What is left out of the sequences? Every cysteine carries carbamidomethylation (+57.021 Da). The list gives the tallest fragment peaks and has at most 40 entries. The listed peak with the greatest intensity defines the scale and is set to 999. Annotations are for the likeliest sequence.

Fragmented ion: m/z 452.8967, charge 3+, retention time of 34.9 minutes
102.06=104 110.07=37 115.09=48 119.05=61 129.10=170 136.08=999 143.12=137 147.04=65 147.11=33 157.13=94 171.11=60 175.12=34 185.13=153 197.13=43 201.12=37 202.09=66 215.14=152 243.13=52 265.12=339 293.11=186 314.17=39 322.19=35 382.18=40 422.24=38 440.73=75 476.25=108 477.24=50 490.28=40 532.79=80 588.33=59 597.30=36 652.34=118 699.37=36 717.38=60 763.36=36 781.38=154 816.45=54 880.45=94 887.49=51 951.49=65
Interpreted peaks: 147.11 y1 +K | 422.24 y3 +M(+15.99)K | 652.34 y5 +TE | 781.38 y6 +E | 880.45 y7 +V | 440.73 y7++ | 951.49 y8 +A | 476.25 y8++ | 532.79 y9++ +I | 293.11 b2 +YE | 129.10 y1-H2O | 588.33 y5-CH4SO | 717.38 y6-CH4SO | 763.36 y6-H2O | 382.18 y6-H2O++ | 816.45 y7-CH4SO | 887.49 y8-CH4SO | 265.12 a2 | 143.12 internal AV-CO | 157.13 internal IA-CO | 171.11 internal AV | 185.13 internal IA | 215.14 internal EI-CO | 243.13 internal EI | 314.17 internal EIA | 102.06 E immonium | 136.08 Y immonium
Peptide candidates:
1) YEIAVETEM(+15.99)KK: 99%
Modified residues: oxidation on M9
Calculated monoisotopic mass: 1355.6643 Da
Mass error: +2.9 ppm
Explained intensity: 86%
Cleavages seen: 7 of 10
Taxon: Homo sapiens
Neutral mass: 1355.668 Da
Order not fixed by the main ion series: Y1-E2, T7-E8, M9-K10

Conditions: Material from Homo sapiens was analysed. Sample details: treatment: SP1 motif DNA; method: label-free; reduction/alkylation: TCEP and MMTS. The digest was prepared with trypsin. Fragmentation | HCD.